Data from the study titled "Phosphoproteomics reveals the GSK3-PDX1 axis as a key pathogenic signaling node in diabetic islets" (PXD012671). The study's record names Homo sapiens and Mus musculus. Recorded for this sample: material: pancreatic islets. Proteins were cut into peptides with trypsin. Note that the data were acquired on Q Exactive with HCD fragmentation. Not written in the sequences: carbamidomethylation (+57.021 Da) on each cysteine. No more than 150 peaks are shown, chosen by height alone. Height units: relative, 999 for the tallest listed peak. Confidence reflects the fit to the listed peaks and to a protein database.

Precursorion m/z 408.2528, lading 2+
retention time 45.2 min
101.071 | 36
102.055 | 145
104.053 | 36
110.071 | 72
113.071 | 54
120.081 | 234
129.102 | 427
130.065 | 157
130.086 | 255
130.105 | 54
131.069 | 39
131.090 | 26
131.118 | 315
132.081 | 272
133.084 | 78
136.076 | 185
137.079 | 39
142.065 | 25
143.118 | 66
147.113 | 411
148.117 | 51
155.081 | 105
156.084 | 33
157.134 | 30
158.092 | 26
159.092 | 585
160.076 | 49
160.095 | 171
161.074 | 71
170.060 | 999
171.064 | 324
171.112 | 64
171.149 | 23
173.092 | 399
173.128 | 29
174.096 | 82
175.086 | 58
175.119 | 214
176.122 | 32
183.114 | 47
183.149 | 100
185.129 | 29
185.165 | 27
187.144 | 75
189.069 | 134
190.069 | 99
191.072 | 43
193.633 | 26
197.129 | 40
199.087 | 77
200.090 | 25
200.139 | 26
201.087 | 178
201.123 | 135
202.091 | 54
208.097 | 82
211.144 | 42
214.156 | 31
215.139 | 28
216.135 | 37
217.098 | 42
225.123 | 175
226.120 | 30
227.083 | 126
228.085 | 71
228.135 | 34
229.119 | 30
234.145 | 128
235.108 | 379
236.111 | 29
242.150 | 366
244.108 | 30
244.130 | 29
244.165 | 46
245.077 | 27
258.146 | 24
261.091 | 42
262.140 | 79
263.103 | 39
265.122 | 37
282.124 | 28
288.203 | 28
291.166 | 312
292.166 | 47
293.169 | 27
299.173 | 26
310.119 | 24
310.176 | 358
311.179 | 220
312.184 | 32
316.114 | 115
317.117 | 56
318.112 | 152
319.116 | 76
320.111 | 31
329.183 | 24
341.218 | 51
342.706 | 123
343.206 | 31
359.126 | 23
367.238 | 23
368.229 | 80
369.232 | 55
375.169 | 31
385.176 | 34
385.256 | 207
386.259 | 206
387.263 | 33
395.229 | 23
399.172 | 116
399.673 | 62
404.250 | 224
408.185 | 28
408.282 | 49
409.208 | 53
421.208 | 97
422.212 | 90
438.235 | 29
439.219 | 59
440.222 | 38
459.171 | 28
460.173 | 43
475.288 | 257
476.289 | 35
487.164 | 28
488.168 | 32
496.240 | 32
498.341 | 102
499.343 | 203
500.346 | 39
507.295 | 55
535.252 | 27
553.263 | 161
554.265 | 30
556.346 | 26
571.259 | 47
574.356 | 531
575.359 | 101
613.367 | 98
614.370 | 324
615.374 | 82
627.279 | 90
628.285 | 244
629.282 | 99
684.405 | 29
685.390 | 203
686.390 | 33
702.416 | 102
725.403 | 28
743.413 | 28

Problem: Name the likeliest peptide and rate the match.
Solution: LQVALGSK [confident]

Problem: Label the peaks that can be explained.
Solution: immonium Q = 101.07 | y1-H2O+ = 129.10 | y1-NH3+ = 130.09 | y1-H2O+ iso1 = 130.11 | y1-NH3+ iso1 = 131.09 | y1+ = 147.11 | y1+ iso1 = 148.12 | a2+ = 214.16 | y2-H2O+ = 216.14 | b2-NH3+ = 225.12 | y2+ = 234.15 | b2+ = 242.15 | LGS internal = 258.15 | y3+ = 291.17 | QVA internal = 299.17 | ALGS internal = 329.18 | b3+ = 341.22 | y7-H2O++ = 342.71 | y7-H2O++ iso1 = 343.21 | b4-NH3+ = 395.23 | y4+ = 404.25 | y5+ = 475.29 | y5+ iso1 = 476.29 | y6-H2O+ = 556.35 | y6+ = 574.36 | y6+ iso1 = 575.36 | y7-H2O+ = 684.41 | y7-NH3+ = 685.39 | y7-NH3+ iso1 = 686.39 | y7+ = 702.42
Likely also present: AEDLPLR (2+), giving y1+ = 175.12 | b2+ = 201.09 | y2+ = 288.20 | b3+ = 316.11 | y3+ = 385.26 | y4+ = 498.34 | y5+ = 613.37